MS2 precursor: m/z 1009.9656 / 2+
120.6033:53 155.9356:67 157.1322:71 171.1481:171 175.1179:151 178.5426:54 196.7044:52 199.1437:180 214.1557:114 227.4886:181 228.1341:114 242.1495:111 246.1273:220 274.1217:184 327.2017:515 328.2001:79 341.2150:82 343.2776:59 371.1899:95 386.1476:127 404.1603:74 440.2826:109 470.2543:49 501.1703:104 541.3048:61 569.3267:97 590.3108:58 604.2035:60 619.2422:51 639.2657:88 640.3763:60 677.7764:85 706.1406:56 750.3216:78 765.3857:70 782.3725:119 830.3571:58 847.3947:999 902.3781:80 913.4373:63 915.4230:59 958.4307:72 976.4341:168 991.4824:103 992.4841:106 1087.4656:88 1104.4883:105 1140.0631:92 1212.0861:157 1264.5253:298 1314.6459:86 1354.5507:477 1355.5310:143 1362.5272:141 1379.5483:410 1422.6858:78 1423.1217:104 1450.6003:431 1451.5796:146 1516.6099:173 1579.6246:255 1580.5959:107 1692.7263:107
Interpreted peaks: 171.1481 is a2, 199.1437 is b2, 214.1557 is int QL-CO, 228.1341 is int VQ, 242.1495 is int QL, 327.2017 is b3, 341.2150 is int VQL, 371.1899 is int QLE, 386.1476 is int PC[Carbamidomethyl]Q, 440.2826 is b4, 569.3267 is b5, 590.3108 is y5, 830.3571 is y7-NH3, 847.3947 is y7, 902.3781 is y15-NH3(2+), 915.4230 is b8, 958.4307 is y8-H2O, 976.4341 is y8, 1087.4656 is y9-NH3, 1104.4883 is y9, 1264.5253 is y10, 1362.5272 is y11-NH3, 1379.5483 is y11, 1450.6003 is y12, 1579.6246 is y13, 1692.7263 is y14
Potential peptides:
* VVQLEAN[Deamidated]C[Carbamidomethyl]QEPC[Carbamidomethyl]QDTVK	confident
Theoretical neutral mass: 2017.9085 Da
Precursor mass error: +4.0 ppm
Intensity explained: 56%
Cleavages seen: 10 of 16
Protein: Fibrinogen gamma-B chain (FGG, P12799)
Taxon: Bos taurus

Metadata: In terms of species, the sample is from Bos taurus. Recorded for this sample: strain: Holstein; material: rumen epithelium. The digestion used trypsin. Instrument: Q Exactive HF, HCD.